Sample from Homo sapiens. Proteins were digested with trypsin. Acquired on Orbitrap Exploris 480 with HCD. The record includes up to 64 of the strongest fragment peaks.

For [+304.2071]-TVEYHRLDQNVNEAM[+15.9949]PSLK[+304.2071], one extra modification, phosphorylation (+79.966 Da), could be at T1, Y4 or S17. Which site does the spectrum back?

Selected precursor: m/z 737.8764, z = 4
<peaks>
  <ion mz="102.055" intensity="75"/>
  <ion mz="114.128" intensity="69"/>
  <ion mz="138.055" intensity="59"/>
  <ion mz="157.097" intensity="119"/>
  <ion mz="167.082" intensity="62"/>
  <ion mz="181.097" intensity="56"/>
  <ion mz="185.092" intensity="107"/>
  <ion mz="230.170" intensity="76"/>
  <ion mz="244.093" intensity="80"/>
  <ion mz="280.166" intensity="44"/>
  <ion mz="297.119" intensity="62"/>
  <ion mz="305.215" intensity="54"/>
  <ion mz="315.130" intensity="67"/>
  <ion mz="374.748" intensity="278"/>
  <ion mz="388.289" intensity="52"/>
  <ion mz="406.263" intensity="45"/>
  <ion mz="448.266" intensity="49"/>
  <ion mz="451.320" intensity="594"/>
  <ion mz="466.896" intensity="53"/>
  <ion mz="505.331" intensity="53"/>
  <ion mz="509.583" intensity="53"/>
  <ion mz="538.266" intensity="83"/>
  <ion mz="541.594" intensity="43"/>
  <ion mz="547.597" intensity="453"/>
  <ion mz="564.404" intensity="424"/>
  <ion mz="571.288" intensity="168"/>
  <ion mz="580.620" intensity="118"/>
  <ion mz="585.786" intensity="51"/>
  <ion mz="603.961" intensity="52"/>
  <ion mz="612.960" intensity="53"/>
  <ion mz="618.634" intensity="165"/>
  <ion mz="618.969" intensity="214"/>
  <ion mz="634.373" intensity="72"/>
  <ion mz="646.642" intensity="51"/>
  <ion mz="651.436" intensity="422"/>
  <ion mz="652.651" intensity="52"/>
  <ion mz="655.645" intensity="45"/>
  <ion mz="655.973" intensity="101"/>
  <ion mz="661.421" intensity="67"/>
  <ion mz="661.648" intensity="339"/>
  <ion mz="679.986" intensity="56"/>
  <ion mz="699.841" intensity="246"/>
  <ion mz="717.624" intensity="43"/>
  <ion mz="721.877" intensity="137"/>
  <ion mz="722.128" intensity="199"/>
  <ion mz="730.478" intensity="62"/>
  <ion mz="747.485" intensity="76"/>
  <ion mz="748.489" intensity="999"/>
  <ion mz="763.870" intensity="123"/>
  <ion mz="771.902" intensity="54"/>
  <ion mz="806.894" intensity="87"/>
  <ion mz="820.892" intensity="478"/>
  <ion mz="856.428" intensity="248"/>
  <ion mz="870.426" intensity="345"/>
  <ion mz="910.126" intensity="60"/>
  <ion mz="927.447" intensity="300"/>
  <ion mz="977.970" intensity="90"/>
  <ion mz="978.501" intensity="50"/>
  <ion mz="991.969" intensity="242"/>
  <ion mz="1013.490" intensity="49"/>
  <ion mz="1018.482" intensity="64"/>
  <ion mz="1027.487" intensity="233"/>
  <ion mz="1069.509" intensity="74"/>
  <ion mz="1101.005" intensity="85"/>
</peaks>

The peptide is [+304.2071]-TVEY[+79.9663]HRLDQNVNEAM[+15.9949]PSLK[+304.2071], with the modification on Y4. Compatible with b1+ at 406.263, b2+ at 505.331 and b3+ at 634.373: Y4. Not compatible: T1. The fragment evidence, b10+++ at 547.597, y4+ at 748.489 and b10++ at 820.892, agrees with Y4 but not with S17.

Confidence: 99%
Assignments: 451.32 -> y1+, 564.40 -> y2+, 651.44 -> y3+, 748.49 -> y4+, 374.75 -> y4++, 448.27 -> y5++, 406.26 -> b1+, 505.33 -> b2+, 634.37 -> b3+, 585.79 -> b6++, 699.84 -> b8++, 466.90 -> b8+++, 763.87 -> b9++, 509.58 -> b9+++, 820.89 -> b10++, 547.60 -> b10+++, 870.43 -> b11++, 580.62 -> b11+++, 927.45 -> b12++, 618.63 -> b12+++, 991.97 -> b13++, 661.65 -> b13+++, 1027.49 -> b14++, 1101.01 -> b15++, 730.48 -> y4-H2O+, 1018.48 -> b14-H2O++, 721.88 -> precursor-CH4SO++++, 157.10 -> int(PS-CO), 167.08 -> int(PS-H2O), 185.09 -> int(PS), 244.09 -> int(DQ), 297.12 -> int(NEA-H2O), 315.13 -> int(NEA), 102.06 -> immonium E, 305.22 -> tag ion, 618.97 -> b12+++ isotope, 722.13 -> precursor-CH4SO++++ isotope